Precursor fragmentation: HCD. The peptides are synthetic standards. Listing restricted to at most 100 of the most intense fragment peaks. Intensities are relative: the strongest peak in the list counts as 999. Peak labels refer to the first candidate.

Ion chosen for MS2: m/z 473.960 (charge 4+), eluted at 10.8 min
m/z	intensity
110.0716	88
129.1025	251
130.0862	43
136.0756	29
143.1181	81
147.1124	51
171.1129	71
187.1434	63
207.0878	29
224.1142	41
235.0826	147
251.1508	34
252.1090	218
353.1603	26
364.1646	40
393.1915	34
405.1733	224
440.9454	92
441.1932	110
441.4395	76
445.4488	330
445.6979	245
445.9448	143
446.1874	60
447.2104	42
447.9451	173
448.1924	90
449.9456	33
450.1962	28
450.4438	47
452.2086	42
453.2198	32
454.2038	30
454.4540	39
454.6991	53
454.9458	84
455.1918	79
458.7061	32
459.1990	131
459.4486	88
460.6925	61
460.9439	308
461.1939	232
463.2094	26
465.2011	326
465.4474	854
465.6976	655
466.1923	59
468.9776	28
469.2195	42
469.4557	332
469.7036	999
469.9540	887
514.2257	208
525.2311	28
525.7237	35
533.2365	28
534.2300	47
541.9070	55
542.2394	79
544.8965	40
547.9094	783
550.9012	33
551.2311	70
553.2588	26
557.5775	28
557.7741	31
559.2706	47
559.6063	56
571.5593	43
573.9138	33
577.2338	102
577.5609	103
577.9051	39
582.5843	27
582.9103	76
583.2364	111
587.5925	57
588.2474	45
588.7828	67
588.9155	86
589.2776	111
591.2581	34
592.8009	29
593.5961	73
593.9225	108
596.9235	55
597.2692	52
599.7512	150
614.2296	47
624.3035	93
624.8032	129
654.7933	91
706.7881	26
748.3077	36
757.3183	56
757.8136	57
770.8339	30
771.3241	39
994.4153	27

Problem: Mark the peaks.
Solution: 147.11 [y1 +K], 364.16 [y3 +C[Carbamidomethyl]G], 405.17 [y6^2 +C[Carbamidomethyl]RE], 469.70 [y7^2 +E], 551.23 [y8^2 +Y], 599.75 [y9^2 +P], 452.21 [y10^3 +R], 770.83 [y12^2 +GE], 514.23 [y12^3], 547.91 [y13^3 +T], 593.60 [y14^3 +H], 445.45 [y14^4], 252.11 [b2 +NH], 353.16 [b3 +T], 582.91 [b14^3], 129.10 [y1-H2O], 130.09 [y1-NH3], 460.69 [y7-H2O^2], 235.08 [b2-NH3], 469.22 [b8-H2O^2], 534.23 [b9-NH3^2], 224.11 [a2], 469.46 [prec-H2O^4], 110.07 [imm H], 136.08 [imm Y], 445.70 [y14^4 M+1], 445.94 [y14^4 M+2]

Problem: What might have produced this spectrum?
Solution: NHTGERPYEC[Carbamidomethyl]REC[Carbamidomethyl]GK
Conf.: firm, 99%